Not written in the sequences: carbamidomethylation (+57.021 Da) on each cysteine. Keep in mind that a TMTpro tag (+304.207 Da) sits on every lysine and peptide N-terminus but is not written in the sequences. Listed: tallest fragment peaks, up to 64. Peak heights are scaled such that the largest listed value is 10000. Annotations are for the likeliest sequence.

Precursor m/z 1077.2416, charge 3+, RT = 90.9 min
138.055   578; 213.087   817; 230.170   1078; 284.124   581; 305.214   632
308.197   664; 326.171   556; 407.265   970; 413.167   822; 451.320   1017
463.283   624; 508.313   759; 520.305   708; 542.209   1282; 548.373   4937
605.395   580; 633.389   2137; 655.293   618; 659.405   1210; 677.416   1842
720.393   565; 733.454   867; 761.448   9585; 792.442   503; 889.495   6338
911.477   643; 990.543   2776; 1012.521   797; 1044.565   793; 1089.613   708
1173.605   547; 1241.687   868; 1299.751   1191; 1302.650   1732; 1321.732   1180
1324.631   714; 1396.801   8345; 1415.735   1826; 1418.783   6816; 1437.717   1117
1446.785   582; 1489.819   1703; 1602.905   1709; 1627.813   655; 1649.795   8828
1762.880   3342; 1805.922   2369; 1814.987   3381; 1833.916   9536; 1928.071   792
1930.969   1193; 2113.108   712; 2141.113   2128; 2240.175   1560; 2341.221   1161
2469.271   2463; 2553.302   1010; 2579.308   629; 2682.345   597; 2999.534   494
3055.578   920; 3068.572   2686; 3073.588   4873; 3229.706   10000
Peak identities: 213.087 [int. PD] | 284.124 [int. PGE] | 305.214 [cleaved tag] | 308.197 [int. PPL] | 407.265 [int. PPLV] | 413.167 [int. PGEE] | 451.320 [y1] | 463.283 [b2] | 508.313 [int. PPLVT] | 520.305 [b3] | 542.209 [int. PGEEE] | 548.373 [y2] | 605.395 [a4] | 633.389 [b4] | 655.293 [int. PGEEEL] | 659.405 [y3-H2O] | 677.416 [y3] | 733.454 [a5] | 761.448 [b5] | 792.442 [y4] | 889.495 [y5] | 990.543 [y6] | 1044.565 [b8] | 1089.613 [y7] | 1173.605 [b9] | 1299.751 [y9] | 1302.650 [b10] | 1396.801 [y10] | 1415.735 [b11] | 1649.795 [b13] | 1762.880 [b14] | 1805.922 [a15] | 1814.987 [y14] | 1833.916 [b15] | 1928.071 [y15] | 1930.969 [b16] | 2113.108 [a18] | 2141.113 [b18] | 2240.175 [b19] | 2341.221 [b20] | 2469.271 [y20] | 2553.302 [b22] | 2579.308 [y21-H2O] | 2682.345 [b23] | 3229.706 [precursor]
Suggested sequence: GTGLQPGEEELPDIAPPLVTPDEPK, carrying a sodium ion in place of a proton (+21.982 Da) at an undetermined site
ID confidence: probable
From protein: Ubiquitin carboxyl-terminal hydrolase (Usp5, A6ILL7)

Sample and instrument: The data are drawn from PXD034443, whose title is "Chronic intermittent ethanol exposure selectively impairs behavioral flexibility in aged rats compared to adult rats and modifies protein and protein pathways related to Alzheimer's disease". Species: Rattus norvegicus. Conditions of this sample: material: hippocampus; time: young adult (8 weeks old at start); tmt mix: ethanol gavage and water gavage rats; fraction: 15. The protease here was trypsin. Analysis was carried out on Q Exactive HF.